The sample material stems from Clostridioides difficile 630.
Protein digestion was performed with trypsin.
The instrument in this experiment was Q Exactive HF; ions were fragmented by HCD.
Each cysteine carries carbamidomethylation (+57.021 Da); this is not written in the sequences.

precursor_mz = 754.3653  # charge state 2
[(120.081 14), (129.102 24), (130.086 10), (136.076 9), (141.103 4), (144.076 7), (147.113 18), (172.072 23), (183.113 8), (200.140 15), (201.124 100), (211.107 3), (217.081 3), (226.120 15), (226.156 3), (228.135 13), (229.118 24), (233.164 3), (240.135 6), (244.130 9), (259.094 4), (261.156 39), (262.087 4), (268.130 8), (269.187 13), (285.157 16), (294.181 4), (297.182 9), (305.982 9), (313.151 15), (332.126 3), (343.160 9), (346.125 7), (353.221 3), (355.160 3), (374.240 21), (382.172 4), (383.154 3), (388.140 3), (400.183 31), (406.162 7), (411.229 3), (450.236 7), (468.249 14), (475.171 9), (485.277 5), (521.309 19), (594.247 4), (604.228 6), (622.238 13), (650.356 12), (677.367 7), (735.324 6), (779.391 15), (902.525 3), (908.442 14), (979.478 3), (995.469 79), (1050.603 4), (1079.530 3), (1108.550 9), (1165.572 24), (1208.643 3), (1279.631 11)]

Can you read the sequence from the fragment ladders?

The 2+ precursor at m/z 754.3653 corresponds to a neutral mass of 1506.716 Da.

Beginning at water plus a proton (19.018), read the y ions from the C-terminus:
y1 147.113: +128.095 = K
y2 261.156: +114.043 = N
y3 374.240: +113.084 = L/I
y4 521.309: +147.069 = F
y5 650.356: +129.047 = E
y6 779.391: +129.035 = E
y7 908.442: +129.051 = E
y8 995.469: +87.027 = S
y9 1108.550: +113.081 = L/I
y10 1165.572: +57.022 = G
y11 1279.631: +114.059 = N
Subtracting the last y ion from MH+: 228.09 = maybe D + L/I, or E + V, or M + P, or N + N; order not shown

b series, N-terminal end first, starting from the mass of a proton (1.007):
b2 229.118: +228.111 = maybe D + L/I, or E + V, or M + P; order not shown
b3 343.160: +114.042 = N
b4 400.183: +57.023 = G

Putting the steps together: [228.111 Da]NGLSEEEFLNK. This is not a full sequence. Leu and Ile weigh the same, so both are written L.

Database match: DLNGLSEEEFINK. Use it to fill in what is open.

DL weighs 228.111, for the gap of 228.111.
The whole peptide comes to 1506.720 Da, against 1506.716 measured.

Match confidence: 0.99
Fragment assignments:
- 120.08: immonium F
- 129.10: y1-H2O+
- 130.09: y1-NH3+
- 144.08: int(NG-CO)
- 147.11: y1+
- 172.07: int(NG)
- 200.14: int(LN-CO)
- 201.12: a2+
- 211.11: b2-H2O+
- 217.08: int(SE)
- 228.14: int(LN)
- 229.12: b2+
- 244.13: y2-NH3+
- 259.09: int(EE)
- 261.16: y2+
- 285.16: int(LNG)
- 343.16: b3+
- 346.13: int(SEE)
- 374.24: y3+
- 382.17: b4-H2O+
- 383.15: b4-NH3+
- 400.18: b4+
- 406.16: int(EEF)
- 475.17: int(SEEE)
- 521.31: y4+
- 650.36: y5+
- 779.39: y6+
- 908.44: y7+
- 995.47: y8+
- 1108.55: y9+
- 1165.57: y10+
- 1279.63: y11+